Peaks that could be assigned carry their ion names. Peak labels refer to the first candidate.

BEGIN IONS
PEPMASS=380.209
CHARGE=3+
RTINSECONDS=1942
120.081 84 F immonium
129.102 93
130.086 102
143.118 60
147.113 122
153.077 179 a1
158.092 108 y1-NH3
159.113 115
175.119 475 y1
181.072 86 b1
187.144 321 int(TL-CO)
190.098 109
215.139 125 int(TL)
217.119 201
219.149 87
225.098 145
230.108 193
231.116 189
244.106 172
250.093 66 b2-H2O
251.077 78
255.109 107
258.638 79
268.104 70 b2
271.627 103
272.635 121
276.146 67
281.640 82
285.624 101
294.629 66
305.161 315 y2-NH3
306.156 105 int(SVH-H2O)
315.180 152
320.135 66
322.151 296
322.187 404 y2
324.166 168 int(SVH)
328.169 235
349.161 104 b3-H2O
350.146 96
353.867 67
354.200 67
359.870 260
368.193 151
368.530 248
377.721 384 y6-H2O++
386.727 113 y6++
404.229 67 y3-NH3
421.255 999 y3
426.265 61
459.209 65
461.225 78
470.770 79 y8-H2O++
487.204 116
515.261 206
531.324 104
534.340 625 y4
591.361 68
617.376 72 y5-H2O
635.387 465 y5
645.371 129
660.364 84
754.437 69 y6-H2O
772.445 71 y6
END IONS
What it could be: {"[Carbamyl]-HSVHTLVFR": 0.99}
Calculated mass: 1137.6043 Da | Intensity explained: 53% | Bonds covered: 8 of 8 | Protein: Pleiotropic regulator 1 (PLRG1, O43660) | Organism: Homo sapiens | Precursor neutral mass: 1137.605 Da | Order not shown by the fragments: none

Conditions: The sample analysed here came from Homo sapiens. Sample conditions: clinical group: histologically normal; time: adult; material: CD4+ T cells; extract: basic reversed-phase peptide fractionation; method: basic reversed-phase fractionation, LTQ Orbitrap Elite; fraction: 20. Enzymatic digestion was performed using trypsin. Peptides were fragmented with HCD.